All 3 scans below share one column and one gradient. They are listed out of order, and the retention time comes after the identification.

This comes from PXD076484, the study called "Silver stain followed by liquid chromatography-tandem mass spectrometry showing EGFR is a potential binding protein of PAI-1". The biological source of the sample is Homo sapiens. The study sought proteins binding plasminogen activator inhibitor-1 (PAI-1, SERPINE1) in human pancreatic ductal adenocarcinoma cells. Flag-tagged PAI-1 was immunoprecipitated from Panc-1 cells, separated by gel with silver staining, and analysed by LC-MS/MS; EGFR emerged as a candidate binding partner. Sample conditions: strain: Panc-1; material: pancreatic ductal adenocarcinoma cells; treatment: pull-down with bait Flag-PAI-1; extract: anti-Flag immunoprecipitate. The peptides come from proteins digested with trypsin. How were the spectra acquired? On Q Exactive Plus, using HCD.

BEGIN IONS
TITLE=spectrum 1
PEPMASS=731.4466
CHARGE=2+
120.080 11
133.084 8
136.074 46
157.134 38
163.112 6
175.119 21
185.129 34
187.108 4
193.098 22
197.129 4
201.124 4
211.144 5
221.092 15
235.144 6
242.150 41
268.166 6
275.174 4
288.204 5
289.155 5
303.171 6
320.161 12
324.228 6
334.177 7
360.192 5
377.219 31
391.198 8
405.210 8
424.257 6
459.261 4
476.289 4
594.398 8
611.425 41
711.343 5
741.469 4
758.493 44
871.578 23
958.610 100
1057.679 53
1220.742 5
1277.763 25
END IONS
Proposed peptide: ALGYVSLFPLLLR (prob. 99%)
Fragment annotation: 175.119 [y1]; 288.204 [y2]; 611.425 [y5]; 758.493 [y6]; 871.578 [y7]; 958.610 [y8]; 1057.679 [y9]; 1220.742 [y10]; 1277.763 [y11]; 185.129 [b2]; 242.150 [b3]; 405.210 [b4]; 594.398 [y5-NH3]; 741.469 [y6-NH3]; 157.134 [a2]; 377.219 [a4]; 187.108 [internal VS]; 193.098 [internal GY-CO]; 201.124 [internal SL]; 211.144 [internal PL]; 221.092 [internal GY]; 320.161 [internal GYV]; 324.228 [internal PLL]; 334.177 [internal LGY]; 120.080 [immonium F]; 136.074 [immonium Y]
Eluted at 38.1 min

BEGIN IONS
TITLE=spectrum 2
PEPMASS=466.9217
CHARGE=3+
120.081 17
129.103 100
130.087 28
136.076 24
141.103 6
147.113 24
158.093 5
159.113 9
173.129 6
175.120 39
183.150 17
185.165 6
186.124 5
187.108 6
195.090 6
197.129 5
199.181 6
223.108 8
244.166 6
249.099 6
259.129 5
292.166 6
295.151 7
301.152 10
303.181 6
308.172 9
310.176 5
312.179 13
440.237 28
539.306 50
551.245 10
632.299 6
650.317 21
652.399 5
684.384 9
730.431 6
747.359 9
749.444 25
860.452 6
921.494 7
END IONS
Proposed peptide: VSYKGDPIVQHR (prob. 99%)
Fragment annotation: 175.120 [y1]; 312.179 [y2]; 440.237 [y3]; 539.306 [y4]; 749.444 [y6]; 921.494 [y8]; 187.108 [b2]; 650.317 [b6]; 860.452 [b8]; 158.093 [y1-NH3]; 295.151 [y2-NH3]; 632.299 [b6-H2O]; 159.113 [a2]; 186.124 [internal KG]; 292.166 [internal YK]; 301.152 [internal KGD]; 136.076 [immonium Y]
Eluted at 9.8 min

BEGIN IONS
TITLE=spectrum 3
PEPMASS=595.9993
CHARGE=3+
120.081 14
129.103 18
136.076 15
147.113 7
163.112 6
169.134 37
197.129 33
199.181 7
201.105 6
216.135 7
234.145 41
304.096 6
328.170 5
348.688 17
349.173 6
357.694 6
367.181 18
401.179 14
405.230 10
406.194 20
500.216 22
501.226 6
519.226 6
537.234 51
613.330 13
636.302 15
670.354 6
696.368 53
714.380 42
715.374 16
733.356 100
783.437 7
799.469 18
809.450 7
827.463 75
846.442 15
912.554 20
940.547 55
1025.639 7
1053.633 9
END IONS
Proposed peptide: REDVLTLLLPVMGDSK (prob. 99%)
Fragment annotation: 147.113 [y1]; 234.145 [y2]; 349.173 [y3]; 406.194 [y4]; 537.234 [y5]; 636.302 [y6]; 733.356 [y7]; 367.181 [y7++]; 846.442 [y8]; 401.179 [b3]; 613.330 [b5]; 714.380 [b6]; 357.694 [b6++]; 827.463 [b7]; 940.547 [b8]; 1053.633 [b9]; 129.103 [y1-H2O]; 216.135 [y2-H2O]; 519.226 [y5-H2O]; 696.368 [b6-H2O]; 348.688 [b6-H2O++]; 809.450 [b7-H2O]; 405.230 [b7-H2O++]; 799.469 [a7]; 912.554 [a8]; 1025.639 [a9]; 169.134 [internal PV-CO]; 197.129 [internal PV]; 304.096 [internal MGD]; 328.170 [internal PVM]; 500.216 [internal PVMGD]
Eluted at 33.0 min